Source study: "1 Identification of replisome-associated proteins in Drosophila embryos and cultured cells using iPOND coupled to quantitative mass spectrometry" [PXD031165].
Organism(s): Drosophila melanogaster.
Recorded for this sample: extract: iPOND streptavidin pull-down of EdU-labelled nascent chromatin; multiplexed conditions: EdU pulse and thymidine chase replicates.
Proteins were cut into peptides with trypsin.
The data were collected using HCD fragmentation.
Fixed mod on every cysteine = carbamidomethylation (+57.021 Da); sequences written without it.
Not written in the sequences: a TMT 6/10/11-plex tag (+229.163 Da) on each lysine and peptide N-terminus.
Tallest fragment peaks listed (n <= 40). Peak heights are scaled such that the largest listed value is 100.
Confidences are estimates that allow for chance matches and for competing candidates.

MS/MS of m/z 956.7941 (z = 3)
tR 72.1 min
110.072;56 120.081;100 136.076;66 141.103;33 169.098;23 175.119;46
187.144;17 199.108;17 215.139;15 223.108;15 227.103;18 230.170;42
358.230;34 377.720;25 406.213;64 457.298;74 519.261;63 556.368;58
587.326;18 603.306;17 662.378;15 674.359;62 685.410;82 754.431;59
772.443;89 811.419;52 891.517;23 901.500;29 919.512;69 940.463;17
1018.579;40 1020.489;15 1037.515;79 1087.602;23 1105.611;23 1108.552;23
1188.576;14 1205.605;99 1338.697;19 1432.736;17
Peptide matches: {"M[Oxidation]TAINSCIEVDLTGQVCSDSIGPR": "tentative, 60%", "LQENIAEFHEMFIGECCSRLR": "doubtful, 5%", "anything else": "doubtful, 35%"}
The evidence is split between these peptides.
Fragment annotation, taking the likeliest candidate: 175.119 -> y1, 230.170 -> whole tag, 662.378 -> b4